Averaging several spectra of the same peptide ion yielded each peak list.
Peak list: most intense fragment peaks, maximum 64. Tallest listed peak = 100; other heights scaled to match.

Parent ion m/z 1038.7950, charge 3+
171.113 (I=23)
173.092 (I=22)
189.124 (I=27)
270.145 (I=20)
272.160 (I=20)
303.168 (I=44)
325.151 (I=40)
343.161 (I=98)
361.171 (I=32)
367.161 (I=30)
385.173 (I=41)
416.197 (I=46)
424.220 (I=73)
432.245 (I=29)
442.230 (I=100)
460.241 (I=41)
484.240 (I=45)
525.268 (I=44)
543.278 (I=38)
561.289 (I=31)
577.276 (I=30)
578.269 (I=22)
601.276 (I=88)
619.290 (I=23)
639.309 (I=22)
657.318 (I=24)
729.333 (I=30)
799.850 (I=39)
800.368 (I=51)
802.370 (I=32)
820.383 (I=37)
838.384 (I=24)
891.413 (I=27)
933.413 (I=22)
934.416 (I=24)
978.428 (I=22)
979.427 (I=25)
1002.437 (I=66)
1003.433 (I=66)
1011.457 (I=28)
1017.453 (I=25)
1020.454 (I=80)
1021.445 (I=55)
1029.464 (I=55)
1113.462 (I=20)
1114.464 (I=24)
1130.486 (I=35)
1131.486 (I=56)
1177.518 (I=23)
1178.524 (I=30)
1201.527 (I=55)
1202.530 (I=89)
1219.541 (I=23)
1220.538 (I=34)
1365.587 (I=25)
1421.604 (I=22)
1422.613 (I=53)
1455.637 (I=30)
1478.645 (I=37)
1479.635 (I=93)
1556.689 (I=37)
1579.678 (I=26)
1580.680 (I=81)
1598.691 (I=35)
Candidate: YYN(deam)NDAREPKNPQTVEASDSSNPM(ox)VDR
How sure: long shot
Not ruled out: YYNN(deam)DAREPKNPQTVEASDSSNPM(ox)VDR (long shot); YYNNDAREPKN(deam)PQTVEASDSSNPM(ox)VDR (long shot); YYNNDAREPKNPQTVEASDSSN(deam)PM(ox)VDR (long shot)
Explained peaks under the best match: [(1422.613, "y13"), (729.333, "y6-18"), (1177.518, "y11-17"), (1178.524, "y21-17^2+"), (838.384, "b14-17^2+"), (1017.453, "prec-64^3+")]

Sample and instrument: Organism: Escherichia coli. The peptide ions were fragmented by HCD.